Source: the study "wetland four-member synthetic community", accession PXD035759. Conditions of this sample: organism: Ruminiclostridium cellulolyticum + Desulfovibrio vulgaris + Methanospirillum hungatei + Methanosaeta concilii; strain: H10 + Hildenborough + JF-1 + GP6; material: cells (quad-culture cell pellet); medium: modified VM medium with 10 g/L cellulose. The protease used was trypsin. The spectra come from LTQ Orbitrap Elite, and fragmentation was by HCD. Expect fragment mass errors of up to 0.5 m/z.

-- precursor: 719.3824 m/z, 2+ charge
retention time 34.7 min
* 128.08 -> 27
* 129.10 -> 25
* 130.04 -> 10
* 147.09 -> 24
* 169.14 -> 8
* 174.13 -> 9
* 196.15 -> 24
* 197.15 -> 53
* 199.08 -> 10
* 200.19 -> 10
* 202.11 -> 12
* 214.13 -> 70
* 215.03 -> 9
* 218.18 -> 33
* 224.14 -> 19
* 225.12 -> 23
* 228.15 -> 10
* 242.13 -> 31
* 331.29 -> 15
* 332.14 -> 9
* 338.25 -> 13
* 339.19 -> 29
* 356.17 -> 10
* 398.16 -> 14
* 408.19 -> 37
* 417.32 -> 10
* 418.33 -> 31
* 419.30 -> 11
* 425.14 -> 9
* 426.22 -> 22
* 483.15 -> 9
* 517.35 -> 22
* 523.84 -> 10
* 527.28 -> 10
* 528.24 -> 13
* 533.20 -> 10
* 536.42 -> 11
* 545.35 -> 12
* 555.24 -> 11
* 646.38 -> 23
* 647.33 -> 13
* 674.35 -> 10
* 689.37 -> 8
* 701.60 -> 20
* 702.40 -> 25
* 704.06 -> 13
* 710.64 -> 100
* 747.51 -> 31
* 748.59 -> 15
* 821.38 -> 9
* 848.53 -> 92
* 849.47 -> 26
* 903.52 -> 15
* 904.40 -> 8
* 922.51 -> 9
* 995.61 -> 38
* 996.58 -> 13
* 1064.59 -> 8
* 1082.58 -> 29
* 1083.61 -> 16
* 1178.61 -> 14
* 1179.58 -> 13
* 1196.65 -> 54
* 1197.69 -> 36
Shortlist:
* QLNSFTTEVSLAK: very high, 99%
Modified residues: none; Chemical formula: C63H104N16O22; Theoretical neutral mass: 1436.7511 Da; Protein's organism: Ruminiclostridium cellulolyticum; Measured neutral mass: 1436.750 Da; Order not shown by the fragments: Q1-L2
Matched peaks: 147.09 y1 | 200.19 y2-H2O | 214.13 a2 | 218.18 y2 | 224.14 b2-H2O | 225.12 b2-NH3 | 242.13 b2 | 331.29 y3 | 338.25 b3-H2O | 339.19 b3-NH3 | 356.17 b3 | 418.33 y4 | 419.30 y4 13C | 426.22 b4-NH3 | 517.35 y5 | 646.38 y6 | 647.33 y6 13C | 674.35 b6-NH3 | 710.64 precursor-H2O^2 | 747.51 y7 | 748.59 y7 13C | 848.53 y8 | 849.47 y8 13C | 903.52 b8-H2O | 995.61 y9 | 996.58 y9 13C | 1064.59 y10-H2O | 1082.58 y10 | 1083.61 y10 13C | 1178.61 y11-H2O | 1196.65 y11 | 1197.69 y11 13C